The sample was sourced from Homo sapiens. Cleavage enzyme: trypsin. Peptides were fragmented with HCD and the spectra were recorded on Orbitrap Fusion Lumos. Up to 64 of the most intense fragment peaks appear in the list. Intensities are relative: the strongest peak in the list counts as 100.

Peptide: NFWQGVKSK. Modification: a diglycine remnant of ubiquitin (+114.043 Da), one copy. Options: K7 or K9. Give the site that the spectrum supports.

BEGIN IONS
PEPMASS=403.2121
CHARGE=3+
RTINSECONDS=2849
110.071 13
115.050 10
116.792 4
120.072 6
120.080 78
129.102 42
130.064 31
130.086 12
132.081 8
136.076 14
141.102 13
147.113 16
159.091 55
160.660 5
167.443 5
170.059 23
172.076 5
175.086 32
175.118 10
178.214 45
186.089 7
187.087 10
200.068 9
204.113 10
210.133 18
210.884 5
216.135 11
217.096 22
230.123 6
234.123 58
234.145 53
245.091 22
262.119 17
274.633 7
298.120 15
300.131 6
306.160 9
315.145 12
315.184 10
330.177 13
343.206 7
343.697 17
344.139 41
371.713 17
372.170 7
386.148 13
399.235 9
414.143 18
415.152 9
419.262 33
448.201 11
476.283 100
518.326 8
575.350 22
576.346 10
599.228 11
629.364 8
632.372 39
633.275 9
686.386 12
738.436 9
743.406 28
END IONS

ion(s): y1 at 147.113 and y2 at 234.145 | fits: K7 | does not fit: K9. So it is K7: NFWQGVK[GG]SK.

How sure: 99%
Peak labels:
* 120.080 = Imm-F
* 129.102 = y1-H2O
* 130.086 = y1-NH3
* 147.113 = y1
* 159.091 = Imm-W
* 186.089 = QG internal
* 216.135 = y2-H2O
* 234.123 = a2
* 234.145 = y2
* 245.091 = b2-NH3
* 262.119 = b2
* 315.145 = WQ internal
* 330.177 = K[GG]S internal
* 371.713 = y6-H2O²⁺
* 399.235 = GVK[GG] internal
* 448.201 = b3
* 476.283 = y3
* 575.350 = y4
* 632.372 = y5
* 633.275 = b5
* 743.406 = y6-NH3